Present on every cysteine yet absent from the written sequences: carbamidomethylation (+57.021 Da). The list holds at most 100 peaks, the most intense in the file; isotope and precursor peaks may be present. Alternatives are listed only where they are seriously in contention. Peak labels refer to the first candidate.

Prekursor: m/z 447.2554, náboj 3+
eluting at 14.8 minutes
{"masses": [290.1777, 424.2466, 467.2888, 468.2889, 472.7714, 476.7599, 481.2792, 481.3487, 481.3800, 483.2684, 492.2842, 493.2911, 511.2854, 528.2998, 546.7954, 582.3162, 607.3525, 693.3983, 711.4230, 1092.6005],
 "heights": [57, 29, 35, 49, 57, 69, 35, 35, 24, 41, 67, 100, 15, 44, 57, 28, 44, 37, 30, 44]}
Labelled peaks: 492.2842 = y4+; 711.4230 = b6+; 481.2792 = b8++ +HI; 1092.6005 = b9+ +M; 546.7954 = b9++; 493.2911 = b4-H2O+; 607.3525 = b5-NH3+; 693.3983 = b6-H2O+; 472.7714 = b8-NH3++
Leading candidate: KREPISHIMTK, probability 90%
Mods: none
Chemical formula: C58H102N18O16S
Monoisotopic mass: 1338.7442 Da
Protein: CBS domain-containing protein (SAMN05444388_101878, A0A1M5HIM7)
Precursor neutral mass: 1338.744 Da
Order not fixed by the main ion series: K1-S6, T10-K11

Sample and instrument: Organism of origin: Flavobacterium johnsoniae. Sample details: medium: CYE medium. Digest: trypsin. Instrument | timsTOF Pro.